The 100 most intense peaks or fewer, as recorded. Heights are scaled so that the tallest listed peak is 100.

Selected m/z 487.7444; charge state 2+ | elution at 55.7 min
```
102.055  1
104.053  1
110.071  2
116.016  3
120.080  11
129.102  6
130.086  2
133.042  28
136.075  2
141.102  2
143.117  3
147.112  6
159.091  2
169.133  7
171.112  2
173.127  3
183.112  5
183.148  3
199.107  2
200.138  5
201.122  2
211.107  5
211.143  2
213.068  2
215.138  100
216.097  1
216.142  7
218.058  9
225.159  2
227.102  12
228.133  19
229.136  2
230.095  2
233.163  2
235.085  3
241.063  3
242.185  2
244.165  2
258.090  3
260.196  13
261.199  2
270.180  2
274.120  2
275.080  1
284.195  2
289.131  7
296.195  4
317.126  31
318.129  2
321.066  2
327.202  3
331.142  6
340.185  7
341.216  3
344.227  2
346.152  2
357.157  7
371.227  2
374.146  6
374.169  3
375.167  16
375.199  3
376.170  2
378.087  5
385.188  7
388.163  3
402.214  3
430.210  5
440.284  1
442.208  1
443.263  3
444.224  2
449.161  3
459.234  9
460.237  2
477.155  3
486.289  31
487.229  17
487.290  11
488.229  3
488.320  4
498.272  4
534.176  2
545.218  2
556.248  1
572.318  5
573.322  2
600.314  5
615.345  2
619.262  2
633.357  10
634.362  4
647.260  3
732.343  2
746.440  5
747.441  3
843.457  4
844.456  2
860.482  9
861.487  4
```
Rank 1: C[+57.0215]GVIGIC[+57.0215]PV (prob. 95%)
Modifications: carbamidomethylation on C1 and carbamidomethylation on C7 | Formula: C41H71N11O12S2 | Share of listed intensity explained: 42% | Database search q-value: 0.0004 | Measured neutral mass: 973.474 Da | Cleavage: one end was not made by the enzyme | Residues the ladder does not order: C1-G2, G5-I6, P8-V9
Peak assignments:
215.138: y(2)
375.167: y(3)
218.058: b(2)
317.126: b(3)
430.210: b(4)
600.314: b(6)
357.157: y(3)-18
133.042: a(1)
289.131: a(3)
402.214: a(4)
572.318: a(6)
270.180: int. GVI
284.195: int. IGI
327.202: int. GVIG
331.142: int. GIC[+57.0215]
444.224: int. IGIC[+57.0215]
216.142: y(2) M+1
318.129: b(3) M+1
376.170: y(3) M+1
573.322: a(6) M+1

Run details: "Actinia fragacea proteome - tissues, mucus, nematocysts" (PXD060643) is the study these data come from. The biological material was derived from Actinia fragacea. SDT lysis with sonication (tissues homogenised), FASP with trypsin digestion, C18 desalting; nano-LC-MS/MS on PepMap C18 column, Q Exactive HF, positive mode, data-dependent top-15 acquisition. Sample conditions: extract: SDT buffer protein extract, trypsin digest. Proteolytic enzyme: trypsin. Data acquired on Q Exactive HF.